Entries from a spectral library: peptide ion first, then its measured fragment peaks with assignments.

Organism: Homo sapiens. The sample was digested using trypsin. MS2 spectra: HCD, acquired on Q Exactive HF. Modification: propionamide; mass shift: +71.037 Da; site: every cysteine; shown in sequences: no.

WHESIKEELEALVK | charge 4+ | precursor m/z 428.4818
- 120.080	200
- 129.102	744 (y1-H2O+)
- 130.064	200
- 130.086	486 (y1-NH3+)
- 147.112	821 (y1+)
- 157.133	280 (int. AL-CO)
- 159.090	297 (imm(W))
- 170.059	80
- 185.128	292 (int. AL)
- 185.163	186
- 195.112	302
- 208.952	358
- 228.169	80 (y2-H2O+)
- 246.180	999 (y2+)
- 259.092	83 (int. EE)
- 307.118	100
- 318.920	163
- 324.144	833 (b2+)
- 359.263	423 (y3+)
- 411.180	81
- 430.299	816 (y4+)
- 438.203	100
- 446.714	204 (b7-H2O++)
- 447.209	92 (b7-NH3++)
- 453.184	257 (b3+)
- 467.222	81 (int. HESI)
- 511.241	94 (b8-H2O++)
- 511.735	254 (b8-NH3++)
- 520.240	366 (b8++)
- 540.219	232 (b4+)
- 541.331	393 (y5-H2O+)
- 554.275	176
- 559.344	263 (y5+)
- 608.287	97
- 625.304	161 (a5+)
- 635.287	366 (b5-H2O+)
- 653.300	495 (b5+)
- 670.327	173
- 716.343	155
- 892.428	97 (b7-H2O+)
Probability: 0.99

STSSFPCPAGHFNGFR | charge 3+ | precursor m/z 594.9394
- 143.081	132
- 147.059	68
- 161.092	163 (a2+)
- 171.076	154 (b2-H2O+)
- 173.075	23
- 175.119	62 (y1+)
- 189.087	173 (b2+)
- 199.090	43
- 207.112	57
- 240.097	49
- 244.111	459 (int. PC-CO)
- 258.106	103 (b3-H2O+)
- 272.106	346 (int. PC)
- 304.129	71
- 327.129	58
- 345.140	46 (b4-H2O+)
- 418.228	46
- 419.176	24 (int. FPC)
- 425.201	55
- 444.246	78
- 493.252	49 (y4+)
- 501.749	287 (y9++)
- 580.255	41 (y10-NH3++)
- 588.770	157 (y10++)
- 602.269	51
- 634.197	86
- 637.296	242 (y11++)
- 640.318	115 (y5+)
- 699.401	25
- 700.403	55
- 710.830	23 (y12++)
- 711.333	46
- 777.377	73 (y6+)
- 834.396	156 (y7+)
- 905.440	96 (y8+)
- 906.431	39
- 985.455	53 (y9-NH3+)
- 1002.489	999 (y9+)
- 1176.536	76 (y10+)
- 1273.589	119 (y11+)
Probability: 0.99

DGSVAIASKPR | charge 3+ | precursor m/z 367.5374
- 84.045	126
- 84.081	580 (imm(K-NH3))
- 85.040	102
- 86.097	781 (imm(L/I))
- 88.040	306 (a1+)
- 100.039	92
- 120.081	245
- 129.102	447
- 130.086	190
- 136.075	215
- 145.060	188 (a2+)
- 147.112	249
- 157.133	331
- 159.112	225
- 173.055	142 (b2+)
- 175.118	382 (y1+)
- 185.128	149
- 187.107	127
- 228.585	144
- 241.575	146
- 249.159	102
- 258.143	107 (int. SVA)
- 272.170	184 (y2+)
- 274.186	999
- 279.670	157 (y5++)
- 283.738	106
- 302.747	146
- 303.081	243
- 303.532	101
- 304.034	114
- 307.415	101
- 318.032	108
- 336.213	117 (y6++)
- 371.730	249 (y7++)
- 445.244	140
- 457.252	166
- 487.297	255 (y4+)
- 558.334	555 (y5+)
- 671.417	123 (y6+)
- 742.454	101 (y7+)
Probability: 0.90

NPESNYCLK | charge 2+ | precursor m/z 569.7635
- 84.045	236 (imm(E-H2O))
- 84.081	608 (imm(K-NH3))
- 86.097	999 (imm(L/I))
- 87.056	159 (a1+)
- 102.055	191 (imm(E))
- 110.072	350
- 113.096	289
- 120.081	150
- 128.107	84
- 129.102	606 (y1-H2O+)
- 130.086	306 (y1-NH3+)
- 136.076	638 (imm(Y))
- 147.113	533 (y1+)
- 173.128	238
- 175.119	314
- 183.112	82
- 187.144	207
- 195.076	235 (b2-NH3+)
- 201.123	171
- 215.139	81
- 223.108	147
- 223.156	163
- 227.102	146
- 251.149	175
- 258.145	142
- 260.197	147 (y2+)
- 262.119	327
- 272.170	92
- 324.119	90 (b3-NH3+)
- 428.288	138
- 434.242	159 (y3+)
- 442.737	148
- 512.740	218 (y8++)
- 597.304	90 (y4+)
- 722.312	213
- 798.374	166 (y6+)
- 822.358	157
- 823.359	237
- 936.448	226
- 1037.492	84
Probability: 0.99

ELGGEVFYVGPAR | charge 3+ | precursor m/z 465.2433
- 101.071	93
- 102.055	136 (a1+)
- 107.049	90
- 110.071	135
- 119.049	59
- 120.080	795 (imm(F))
- 129.102	215
- 130.065	124
- 130.086	128
- 136.075	999 (imm(Y))
- 143.117	105
- 147.043	65
- 147.112	190
- 155.081	69 (int. GP)
- 173.091	60
- 173.128	55
- 175.118	321 (y1+)
- 187.070	58 (int. GE)
- 197.127	98
- 201.123	79
- 215.136	90 (a2+)
- 233.163	102
- 235.143	72
- 244.091	149 (int. GGE)
- 246.155	93 (y2+)
- 249.088	72
- 251.101	139
- 261.158	68
- 318.790	102
- 336.801	104
- 343.206	106 (y3+)
- 362.171	75
- 383.199	88 (y4-NH3+)
- 400.227	593 (y4+)
- 411.221	68
- 468.207	94 (b5-H2O+)
- 499.296	311 (y5+)
- 557.331	72
- 567.269	74 (b6-H2O+)
- 662.358	178 (y6+)
Probability: 0.99

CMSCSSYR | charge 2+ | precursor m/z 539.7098
- 84.045	47
- 84.081	63
- 86.097	342
- 102.055	68
- 104.017	865
- 112.087	103 (imm(R-NH3))
- 120.081	444
- 129.102	140
- 130.032	172
- 136.076	43 (imm(Y))
- 147.058	263 (a1+)
- 155.081	48
- 159.058	90
- 166.113	86
- 173.074	67
- 175.119	419 (y1+)
- 183.076	48
- 201.069	60
- 201.087	47
- 213.069	60
- 230.095	999
- 233.164	394
- 261.159	129
- 278.099	204 (a2+)
- 306.094	109 (b2+)
- 325.647	74
- 331.219	238
- 345.169	153
- 393.125	87 (b3+)
- 425.212	88 (y3+)
- 455.691	81
- 466.232	81
- 512.246	201 (y4+)
- 531.257	73
- 672.302	48
- 686.290	193 (y5+)
- 773.323	717 (y6+)
- 801.348	89
- 904.364	97 (y7+)
- 958.374	149
Probability: 0.99